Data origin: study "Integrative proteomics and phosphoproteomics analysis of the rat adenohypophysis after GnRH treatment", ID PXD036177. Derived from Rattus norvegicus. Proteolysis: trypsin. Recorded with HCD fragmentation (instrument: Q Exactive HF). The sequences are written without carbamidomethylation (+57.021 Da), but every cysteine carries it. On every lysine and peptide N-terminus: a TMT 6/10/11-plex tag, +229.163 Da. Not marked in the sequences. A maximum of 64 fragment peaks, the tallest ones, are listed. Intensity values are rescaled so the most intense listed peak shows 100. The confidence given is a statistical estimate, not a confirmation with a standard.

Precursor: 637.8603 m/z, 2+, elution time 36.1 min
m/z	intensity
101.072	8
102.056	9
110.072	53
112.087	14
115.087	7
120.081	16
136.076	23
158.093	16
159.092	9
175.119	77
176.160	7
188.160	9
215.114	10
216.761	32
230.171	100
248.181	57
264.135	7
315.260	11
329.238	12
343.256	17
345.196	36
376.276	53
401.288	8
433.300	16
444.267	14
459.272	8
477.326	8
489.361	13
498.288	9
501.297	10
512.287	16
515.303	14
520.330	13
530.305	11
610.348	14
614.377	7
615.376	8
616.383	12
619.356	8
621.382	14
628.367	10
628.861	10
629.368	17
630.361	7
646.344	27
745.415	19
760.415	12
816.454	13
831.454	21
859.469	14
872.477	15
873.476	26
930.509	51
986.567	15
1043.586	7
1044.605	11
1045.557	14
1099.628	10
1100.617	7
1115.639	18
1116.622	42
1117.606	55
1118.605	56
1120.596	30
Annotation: 175.119 = y1 +R, 459.272 = y5, 530.305 = y6 +A, 629.368 = y7 +V, 760.415 = y8 +M, 831.454 = y9 +A, 345.196 = b1 +D, 444.267 = b2 +V, 515.303 = b3 +A, 646.344 = b4 +M, 745.415 = b5 +V, 816.454 = b6 +A, 873.476 = b7 +G, 930.509 = b8 +G, 1043.586 = b9 +L, 1100.617 = b10 +G, 158.093 = y1-NH3, 215.114 = y2-NH3, 628.861 = precursor-H2O++, 112.087 = imm R-NH3, 230.171 = tag ion
Top hit: DVAMVAGGLGR
Match confidence: 99%
Modified residues: only the fixed ones
Formula: C51[13C]4H96N15[15N]O16S
Calculated mass: 1273.7015 Da
Matched intensity: 39%
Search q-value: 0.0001
Protein's organism: Rattus norvegicus
Order taken from the database: none